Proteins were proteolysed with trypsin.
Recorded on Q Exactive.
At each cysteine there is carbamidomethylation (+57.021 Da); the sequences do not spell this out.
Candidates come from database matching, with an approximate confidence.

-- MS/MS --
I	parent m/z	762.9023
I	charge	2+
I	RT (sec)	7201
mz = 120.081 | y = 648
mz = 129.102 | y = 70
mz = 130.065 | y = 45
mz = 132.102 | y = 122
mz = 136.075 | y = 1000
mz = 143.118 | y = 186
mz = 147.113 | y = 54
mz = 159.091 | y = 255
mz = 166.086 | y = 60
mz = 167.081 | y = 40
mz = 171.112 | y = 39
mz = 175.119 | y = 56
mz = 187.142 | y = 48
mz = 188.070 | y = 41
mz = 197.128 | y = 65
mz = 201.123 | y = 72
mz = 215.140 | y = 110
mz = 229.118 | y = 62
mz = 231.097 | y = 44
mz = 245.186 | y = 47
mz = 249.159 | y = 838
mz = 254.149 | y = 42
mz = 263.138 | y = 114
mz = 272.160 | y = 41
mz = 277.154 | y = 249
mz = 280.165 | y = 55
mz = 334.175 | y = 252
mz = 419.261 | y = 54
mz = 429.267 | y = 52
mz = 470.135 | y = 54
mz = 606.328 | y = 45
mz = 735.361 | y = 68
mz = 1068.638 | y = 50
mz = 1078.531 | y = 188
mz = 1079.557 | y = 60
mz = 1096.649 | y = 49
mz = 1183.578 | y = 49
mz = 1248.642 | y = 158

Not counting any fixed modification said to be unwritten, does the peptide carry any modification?
None to report.

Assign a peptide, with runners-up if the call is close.
1. YIGITELENMLTK, 99%

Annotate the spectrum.
- 129.10: y1-H2O
- 136.08: imm Y
- 143.12: int IG-CO
- 147.11: y1
- 171.11: int IG
- 187.14: int IT-CO
- 197.13: int IT-H2O
- 215.14: int IT
- 231.10: int TE
- 249.16: a2
- 254.15: int GIT-H2O
- 272.16: int GIT
- 277.15: b2
- 334.18: b3
- 606.33: y5
- 735.36: y6
- 1078.53: y9
- 1248.64: y11

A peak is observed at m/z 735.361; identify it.
Assignment for m/z 735.361: y6, i.e. the last 6 residues (ENMLTK), charge 1+.

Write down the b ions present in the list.
b2 and b3.

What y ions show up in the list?
y1, y5, y6, y9 and y11.

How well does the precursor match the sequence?
-0.3 ppm, based on a calculated m/z of 762.9025.